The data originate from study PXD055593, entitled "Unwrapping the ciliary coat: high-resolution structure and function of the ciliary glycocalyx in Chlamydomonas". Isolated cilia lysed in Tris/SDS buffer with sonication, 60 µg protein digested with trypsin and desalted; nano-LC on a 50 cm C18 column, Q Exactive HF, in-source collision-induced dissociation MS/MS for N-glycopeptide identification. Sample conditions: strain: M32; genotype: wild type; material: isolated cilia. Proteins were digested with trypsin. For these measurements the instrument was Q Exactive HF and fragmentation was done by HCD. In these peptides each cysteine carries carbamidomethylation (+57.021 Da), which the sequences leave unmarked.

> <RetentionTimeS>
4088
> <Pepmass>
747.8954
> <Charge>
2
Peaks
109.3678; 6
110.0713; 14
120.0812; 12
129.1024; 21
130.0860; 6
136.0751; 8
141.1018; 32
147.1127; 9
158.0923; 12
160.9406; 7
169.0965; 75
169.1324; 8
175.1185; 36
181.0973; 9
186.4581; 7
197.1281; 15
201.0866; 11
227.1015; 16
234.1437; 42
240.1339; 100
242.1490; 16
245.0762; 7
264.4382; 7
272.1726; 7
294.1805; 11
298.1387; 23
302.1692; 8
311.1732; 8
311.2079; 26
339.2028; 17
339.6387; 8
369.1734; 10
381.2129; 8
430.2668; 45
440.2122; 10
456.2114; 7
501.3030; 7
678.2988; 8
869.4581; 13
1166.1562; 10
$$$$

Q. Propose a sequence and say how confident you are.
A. PAAVASEPEAAAPVSK
Reliability: very strong

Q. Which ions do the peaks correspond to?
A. 147.1127 is y1, 234.1437 is y2, 430.2668 is y4, 501.3030 is y5, 169.0965 is b2, 240.1339 is b3, 339.2028 is b4, 129.1024 is y1-H2O, 130.0860 is y1-NH3, 141.1018 is a2, 311.2079 is a4, 169.1324 is PV-CO internal, 197.1281 is PV internal, 201.0866 is EA internal, 227.1015 is EP internal, 242.1490 is AAV internal, 298.1387 is PEA internal, 311.1732 is AAAP internal, 369.1734 is PEAA internal, 440.2122 is PEAAA internal